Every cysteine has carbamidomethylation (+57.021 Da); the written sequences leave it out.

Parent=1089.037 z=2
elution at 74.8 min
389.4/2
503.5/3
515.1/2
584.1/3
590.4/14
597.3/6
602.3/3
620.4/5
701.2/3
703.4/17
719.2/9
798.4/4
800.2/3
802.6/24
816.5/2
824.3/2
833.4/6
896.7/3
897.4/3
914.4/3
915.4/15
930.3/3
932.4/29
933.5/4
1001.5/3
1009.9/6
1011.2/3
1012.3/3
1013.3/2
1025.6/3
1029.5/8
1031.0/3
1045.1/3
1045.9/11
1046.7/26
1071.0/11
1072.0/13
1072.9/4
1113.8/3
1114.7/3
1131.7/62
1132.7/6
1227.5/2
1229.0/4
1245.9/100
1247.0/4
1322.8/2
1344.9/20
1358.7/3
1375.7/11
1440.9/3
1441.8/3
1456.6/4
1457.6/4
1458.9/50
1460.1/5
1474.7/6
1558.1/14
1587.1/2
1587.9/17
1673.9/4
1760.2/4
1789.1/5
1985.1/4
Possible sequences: {"ASCVSDVNVNPTMVISNTLR": "confident, 99%"}
Bond coverage: 11 of 19; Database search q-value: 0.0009; Neutral mass: 2176.059 Da; Order taken from the database: A1-C3, V4-D6, P11-M13, T18-R20
Peak annotations:
ion	m/z
y3	389.4
y4	503.5
y5	590.4
b6-H2O	602.3
b6	620.4
b7-H2O	701.2
y6	703.4
b7	719.2
y7	802.6
b8-NH3	816.5
b8	833.4
b9-H2O	914.4
b9-NH3	915.4
y17 2+	930.3
b9	932.4
b10-NH3	1029.5
b10	1046.7
y10-H2O	1113.8
y10	1131.7
y10 iso1	1132.7
y11	1245.9
y11 iso1	1247.0
y12	1344.9
b13-NH3	1358.7
b13	1375.7
y13-H2O	1440.9
y13-NH3	1441.8
b14-NH3	1457.6
y13	1458.9
y13 iso1	1460.1
b14	1474.7
y14	1558.1
b15	1587.9
b17	1789.1
b19-H2O	1985.1

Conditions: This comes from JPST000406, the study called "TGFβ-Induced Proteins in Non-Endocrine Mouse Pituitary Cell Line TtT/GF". Sample organism: Mus musculus. Recorded for this sample: strain: TtT/GF; material: cultured cells; silac mix: vehicle (light) and SB431542 TGFβ receptor I inhibitor (heavy); fraction: fraction 21. Protease used: trypsin. Spectra were acquired on LTQ Orbitrap. Fragments were measured at unit resolution, so match them within 0.5 m/z.